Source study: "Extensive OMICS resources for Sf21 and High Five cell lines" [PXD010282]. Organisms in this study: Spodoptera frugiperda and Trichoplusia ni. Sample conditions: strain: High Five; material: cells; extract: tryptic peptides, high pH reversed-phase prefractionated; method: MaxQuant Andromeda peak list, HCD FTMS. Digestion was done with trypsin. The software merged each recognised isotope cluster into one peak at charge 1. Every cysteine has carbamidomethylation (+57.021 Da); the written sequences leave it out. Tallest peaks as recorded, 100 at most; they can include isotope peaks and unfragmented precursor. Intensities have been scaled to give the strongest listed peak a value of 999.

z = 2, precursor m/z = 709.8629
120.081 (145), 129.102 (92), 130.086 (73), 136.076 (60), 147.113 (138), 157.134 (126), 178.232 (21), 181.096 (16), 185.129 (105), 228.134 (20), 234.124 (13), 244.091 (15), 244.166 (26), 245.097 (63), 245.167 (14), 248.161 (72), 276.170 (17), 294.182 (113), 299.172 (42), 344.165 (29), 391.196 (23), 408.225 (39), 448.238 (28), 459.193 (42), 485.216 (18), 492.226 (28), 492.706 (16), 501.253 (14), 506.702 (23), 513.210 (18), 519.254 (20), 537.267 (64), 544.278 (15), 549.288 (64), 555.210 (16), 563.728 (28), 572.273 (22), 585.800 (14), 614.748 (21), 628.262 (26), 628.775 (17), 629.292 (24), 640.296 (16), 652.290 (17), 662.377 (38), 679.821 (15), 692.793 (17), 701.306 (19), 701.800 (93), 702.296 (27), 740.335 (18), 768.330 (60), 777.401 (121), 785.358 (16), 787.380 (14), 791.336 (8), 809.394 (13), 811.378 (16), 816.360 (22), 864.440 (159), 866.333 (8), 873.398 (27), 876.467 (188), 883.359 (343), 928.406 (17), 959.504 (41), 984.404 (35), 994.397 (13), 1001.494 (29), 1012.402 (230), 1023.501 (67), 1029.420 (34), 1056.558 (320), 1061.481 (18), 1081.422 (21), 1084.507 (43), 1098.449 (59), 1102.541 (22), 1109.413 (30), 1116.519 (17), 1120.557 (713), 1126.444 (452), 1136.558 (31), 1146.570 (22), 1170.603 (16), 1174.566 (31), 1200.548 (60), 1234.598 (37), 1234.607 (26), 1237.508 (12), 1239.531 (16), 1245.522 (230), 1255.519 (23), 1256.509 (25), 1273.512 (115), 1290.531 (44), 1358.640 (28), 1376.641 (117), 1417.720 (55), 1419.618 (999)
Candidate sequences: {"ALNPM[Oxidation]VDITAETK": "firm, 99%"}
Mods: oxidation on M5; Error: -0.7 ppm; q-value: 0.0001; Precursor neutral mass: 1417.711 Da; Residues whose order the peaks leave open: A1-L2, A10-E11
Fragment assignments: 129.10 is y1-H2O, 130.09 is y1-NH3, 147.11 is y1, 157.13 is a2, 185.13 is b2, 248.16 is y2, 299.17 is b3, 344.17 is PM[Oxidation]V internal, 448.24 is y4, 459.19 is PM[Oxidation]VD internal, 549.29 is y5, 572.27 is PM[Oxidation]VDI internal, 662.38 is y6, 740.34 is b7-NH3, 777.40 is y7, 876.47 is y8, 959.50 is y9-CH4SO, 1023.50 is y9, 1056.56 is y10-CH4SO, 1102.54 is y10-H2O, 1120.56 is y10, 1170.60 is y11-CH4SO, 1234.60 is y11